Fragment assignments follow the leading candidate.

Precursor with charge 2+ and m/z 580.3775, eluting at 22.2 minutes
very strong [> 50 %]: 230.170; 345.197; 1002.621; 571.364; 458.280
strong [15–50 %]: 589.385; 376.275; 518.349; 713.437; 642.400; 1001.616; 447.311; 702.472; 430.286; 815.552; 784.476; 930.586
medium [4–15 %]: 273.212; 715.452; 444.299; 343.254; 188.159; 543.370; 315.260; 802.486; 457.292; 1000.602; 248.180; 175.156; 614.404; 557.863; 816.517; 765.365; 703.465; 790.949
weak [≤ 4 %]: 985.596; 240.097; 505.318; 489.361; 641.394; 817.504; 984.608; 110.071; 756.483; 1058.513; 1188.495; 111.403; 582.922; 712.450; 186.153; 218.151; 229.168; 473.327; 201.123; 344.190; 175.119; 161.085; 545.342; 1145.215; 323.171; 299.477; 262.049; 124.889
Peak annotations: {"230.17": "tag ion", "345.20": "b1", "376.28": "y1", "430.29": "a2", "447.31": "y2", "458.28": "b2", "518.35": "y3", "543.37": "a3", "571.36": "b3", "589.39": "y4", "614.40": "a4", "642.40": "b4", "702.47": "y5", "713.44": "b5", "756.48": "a6", "784.48": "b6", "815.55": "y6"}
Best hit: [TMT6plex]-DIIAAAK[TMT6plex]
Posterior probability: 60%
Runners-up: [TMT6plex]-DILAAAK[TMT6plex] (prob. 40%)
The I/L forms fit the peaks equally well.
Observed mass: 1158.740 Da

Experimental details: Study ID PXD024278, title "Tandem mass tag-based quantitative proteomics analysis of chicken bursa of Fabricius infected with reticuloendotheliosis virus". The biological source of the sample is Gallus gallus. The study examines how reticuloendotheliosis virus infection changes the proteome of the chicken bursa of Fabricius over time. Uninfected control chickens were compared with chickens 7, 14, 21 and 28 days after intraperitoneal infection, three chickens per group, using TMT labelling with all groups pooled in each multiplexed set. The sample: strain: specific-pathogen-free chicken; material: bursa of Fabricius; fraction: 5. Digest: trypsin. Tandem mass spectra were obtained on Q Exactive Plus by means of HCD fragmentation.